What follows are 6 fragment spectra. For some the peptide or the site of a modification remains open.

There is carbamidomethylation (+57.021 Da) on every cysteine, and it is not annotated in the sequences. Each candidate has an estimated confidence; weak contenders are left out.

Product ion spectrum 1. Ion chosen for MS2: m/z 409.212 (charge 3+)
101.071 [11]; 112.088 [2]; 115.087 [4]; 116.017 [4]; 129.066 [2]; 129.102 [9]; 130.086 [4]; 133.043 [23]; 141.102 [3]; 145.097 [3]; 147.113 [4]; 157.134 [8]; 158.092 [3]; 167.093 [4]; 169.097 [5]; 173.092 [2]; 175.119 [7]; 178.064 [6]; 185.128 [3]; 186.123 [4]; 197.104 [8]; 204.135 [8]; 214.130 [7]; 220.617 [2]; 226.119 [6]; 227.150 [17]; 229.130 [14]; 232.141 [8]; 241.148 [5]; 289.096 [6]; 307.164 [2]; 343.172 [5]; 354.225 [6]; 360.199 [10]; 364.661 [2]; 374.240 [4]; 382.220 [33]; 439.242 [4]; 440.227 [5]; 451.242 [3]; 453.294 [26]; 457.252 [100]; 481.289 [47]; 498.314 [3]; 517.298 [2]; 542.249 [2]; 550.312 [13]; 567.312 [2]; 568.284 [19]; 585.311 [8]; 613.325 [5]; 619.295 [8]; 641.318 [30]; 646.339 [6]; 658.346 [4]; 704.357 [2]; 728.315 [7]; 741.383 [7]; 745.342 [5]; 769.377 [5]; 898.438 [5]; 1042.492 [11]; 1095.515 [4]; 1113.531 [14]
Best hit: unknown
Observed mass: 1224.614 Da

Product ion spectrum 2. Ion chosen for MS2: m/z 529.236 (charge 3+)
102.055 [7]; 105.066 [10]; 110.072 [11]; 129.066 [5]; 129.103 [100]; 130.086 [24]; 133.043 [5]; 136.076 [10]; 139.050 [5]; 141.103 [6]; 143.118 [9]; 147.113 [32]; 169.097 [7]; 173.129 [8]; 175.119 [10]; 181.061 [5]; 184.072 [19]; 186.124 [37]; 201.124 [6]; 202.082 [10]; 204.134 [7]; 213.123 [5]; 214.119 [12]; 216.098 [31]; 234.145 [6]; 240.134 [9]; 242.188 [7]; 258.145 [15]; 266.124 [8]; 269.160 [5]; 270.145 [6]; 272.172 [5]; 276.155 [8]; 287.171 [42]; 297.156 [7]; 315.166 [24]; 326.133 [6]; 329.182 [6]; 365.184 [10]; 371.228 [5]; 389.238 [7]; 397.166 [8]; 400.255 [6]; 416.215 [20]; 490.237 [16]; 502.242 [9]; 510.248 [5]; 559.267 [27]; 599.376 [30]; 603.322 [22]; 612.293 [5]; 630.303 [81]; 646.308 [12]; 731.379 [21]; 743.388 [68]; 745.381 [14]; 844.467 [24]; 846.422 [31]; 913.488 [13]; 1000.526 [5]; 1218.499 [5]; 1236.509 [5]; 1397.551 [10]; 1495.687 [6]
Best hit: unassigned
Observed mass: 1584.686 Da

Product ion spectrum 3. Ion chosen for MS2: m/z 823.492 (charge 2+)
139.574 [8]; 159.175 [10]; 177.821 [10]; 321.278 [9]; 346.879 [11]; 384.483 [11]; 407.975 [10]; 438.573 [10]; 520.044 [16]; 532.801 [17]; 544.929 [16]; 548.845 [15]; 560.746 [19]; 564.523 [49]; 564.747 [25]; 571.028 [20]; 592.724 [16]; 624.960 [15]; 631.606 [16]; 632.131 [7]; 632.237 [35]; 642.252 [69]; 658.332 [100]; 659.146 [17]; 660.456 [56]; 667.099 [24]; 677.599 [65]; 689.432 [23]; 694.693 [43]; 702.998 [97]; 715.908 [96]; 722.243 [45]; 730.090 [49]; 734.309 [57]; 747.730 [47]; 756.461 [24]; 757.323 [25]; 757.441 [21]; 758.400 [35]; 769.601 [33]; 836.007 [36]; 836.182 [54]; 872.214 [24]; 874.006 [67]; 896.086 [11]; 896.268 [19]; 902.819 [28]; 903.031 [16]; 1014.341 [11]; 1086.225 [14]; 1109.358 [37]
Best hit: no confident match
Observed mass: 1644.969 Da

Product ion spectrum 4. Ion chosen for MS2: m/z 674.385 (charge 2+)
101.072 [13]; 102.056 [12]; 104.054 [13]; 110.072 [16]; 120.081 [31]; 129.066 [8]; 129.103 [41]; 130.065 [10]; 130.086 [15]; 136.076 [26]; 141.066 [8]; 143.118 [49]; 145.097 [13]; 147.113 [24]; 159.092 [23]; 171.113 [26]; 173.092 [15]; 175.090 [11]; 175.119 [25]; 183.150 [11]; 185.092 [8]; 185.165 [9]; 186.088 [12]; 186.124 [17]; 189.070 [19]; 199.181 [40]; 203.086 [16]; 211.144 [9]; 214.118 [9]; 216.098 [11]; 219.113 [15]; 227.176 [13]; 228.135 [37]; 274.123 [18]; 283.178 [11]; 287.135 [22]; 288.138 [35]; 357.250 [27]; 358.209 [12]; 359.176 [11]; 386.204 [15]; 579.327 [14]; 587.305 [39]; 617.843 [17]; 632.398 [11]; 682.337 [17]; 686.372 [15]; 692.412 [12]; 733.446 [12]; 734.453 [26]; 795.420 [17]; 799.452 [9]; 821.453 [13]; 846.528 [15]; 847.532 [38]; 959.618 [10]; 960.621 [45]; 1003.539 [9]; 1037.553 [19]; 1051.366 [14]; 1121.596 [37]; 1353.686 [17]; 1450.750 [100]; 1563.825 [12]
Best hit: no reliable match
Observed mass: 1346.755 Da

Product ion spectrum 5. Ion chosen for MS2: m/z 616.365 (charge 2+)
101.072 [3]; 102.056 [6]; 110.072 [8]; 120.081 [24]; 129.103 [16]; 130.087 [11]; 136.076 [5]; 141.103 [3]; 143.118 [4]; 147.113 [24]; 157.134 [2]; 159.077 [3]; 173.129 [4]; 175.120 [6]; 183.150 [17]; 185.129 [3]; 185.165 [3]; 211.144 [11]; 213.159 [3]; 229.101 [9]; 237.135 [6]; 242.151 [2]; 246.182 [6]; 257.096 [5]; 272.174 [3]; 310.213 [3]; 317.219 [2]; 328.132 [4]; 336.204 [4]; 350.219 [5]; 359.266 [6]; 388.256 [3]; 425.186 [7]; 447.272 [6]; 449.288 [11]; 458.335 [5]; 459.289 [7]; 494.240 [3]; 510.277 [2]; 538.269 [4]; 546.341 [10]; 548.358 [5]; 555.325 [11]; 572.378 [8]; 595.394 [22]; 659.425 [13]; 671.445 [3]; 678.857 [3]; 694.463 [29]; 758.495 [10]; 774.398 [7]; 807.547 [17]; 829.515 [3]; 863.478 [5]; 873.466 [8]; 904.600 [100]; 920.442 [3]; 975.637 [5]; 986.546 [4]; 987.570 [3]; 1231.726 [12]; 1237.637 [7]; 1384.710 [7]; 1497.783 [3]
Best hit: no confident match
Observed mass: 1230.715 Da

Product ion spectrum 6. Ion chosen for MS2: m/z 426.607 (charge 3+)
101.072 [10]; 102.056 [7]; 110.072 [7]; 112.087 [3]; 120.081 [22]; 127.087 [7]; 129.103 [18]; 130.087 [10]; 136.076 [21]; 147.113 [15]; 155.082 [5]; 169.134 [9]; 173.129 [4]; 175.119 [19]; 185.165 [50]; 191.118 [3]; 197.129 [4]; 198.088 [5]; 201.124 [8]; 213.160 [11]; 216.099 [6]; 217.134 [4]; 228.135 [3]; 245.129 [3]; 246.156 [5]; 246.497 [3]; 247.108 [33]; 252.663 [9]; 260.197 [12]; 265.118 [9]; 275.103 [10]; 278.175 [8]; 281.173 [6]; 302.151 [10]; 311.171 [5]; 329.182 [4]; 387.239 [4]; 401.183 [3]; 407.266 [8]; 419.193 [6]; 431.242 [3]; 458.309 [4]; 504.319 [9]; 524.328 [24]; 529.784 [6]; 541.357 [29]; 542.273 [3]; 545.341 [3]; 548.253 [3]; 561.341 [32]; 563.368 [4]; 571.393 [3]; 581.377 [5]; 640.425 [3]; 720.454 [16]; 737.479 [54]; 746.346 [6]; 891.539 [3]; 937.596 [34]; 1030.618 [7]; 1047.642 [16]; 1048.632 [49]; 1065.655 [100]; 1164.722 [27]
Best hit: LVQSLPVPLRR
Match probability: 0.95
Calculated monoisotopic mass: 1276.7979 Da | Intensity explained: 61% | Bond coverage: 7 of 10 | Observed mass: 1276.799 Da | Stretches of unproven order: S4-L5, P8-R10
Peak identities:
immonium Q 101.072
immonium R-NH3 112.087
int(PV-CO) 169.134
int(SL-CO) 173.129
y1+ 175.119
a2+ 185.165
int(PV) 197.129
int(QS-H2O) 198.088
int(SL) 201.124
b2+ 213.160
int(QS) 216.099
int(VQ) 228.135
int(QSL-H2O) 311.171
int(QSL) 329.182
int(LPVP) 407.266
y4-NH3+ 524.328
y4+ 541.357
int(PVPLR) 563.368
y5+ 640.425
y6-NH3+ 720.454
y6+ 737.479
y8+ 937.596
y9-H2O+ 1047.642
y9-NH3+ 1048.632
y9+ 1065.655
y10+ 1164.722

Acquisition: The sample was prepared from Trypanosoma brucei. The digestion used trypsin. MS used: Q Exactive. Fragment m/z values are singly charged equivalents where a charge could be assigned, and as recorded otherwise.